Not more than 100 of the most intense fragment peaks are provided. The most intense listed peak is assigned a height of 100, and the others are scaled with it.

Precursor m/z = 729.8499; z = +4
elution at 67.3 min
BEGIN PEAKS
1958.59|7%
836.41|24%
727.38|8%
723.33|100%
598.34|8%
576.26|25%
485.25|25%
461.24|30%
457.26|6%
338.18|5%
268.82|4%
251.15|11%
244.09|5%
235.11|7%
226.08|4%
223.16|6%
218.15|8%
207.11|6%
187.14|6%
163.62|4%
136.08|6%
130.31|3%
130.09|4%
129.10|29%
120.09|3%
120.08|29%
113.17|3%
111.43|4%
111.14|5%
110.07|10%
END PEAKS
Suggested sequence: FSIHIETKYEDNKGSNDTIFDNEAK with an M+1 precursor
Match confidence: 90%
Mods: none | Formula: C127H191N33O46 | Bond coverage: 9 of 24 | Source protein: Cytoplasmic phosphatidylinositol transfer protein 1 (PITPNC1, Q9UKF7) | Residues: 105-129 | Organism: Homo sapiens | Observed mass: 2915.370 Da (M+1 peak)
Annotated peaks: 218.15 = y2 | 461.24 = y4 | 576.26 = y5 | 723.33 = y6 | 836.41 = y7 | 235.11 = b2 | 485.25 = b4 | 598.34 = b5 | 727.38 = b6 | 129.10 = y1-H2O | 130.09 = y1-NH3 | 207.11 = a2 | 457.26 = a4 | 223.16 = int IH-CO | 226.08 = int NE-H2O | 244.09 = int NE | 251.15 = int IH | 338.18 = int SIH | 110.07 = Imm-H | 120.08 = Imm-F | 136.08 = Imm-Y

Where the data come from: organism=Homo sapiens. The protease used was trypsin. The method of fragmentation was HCD.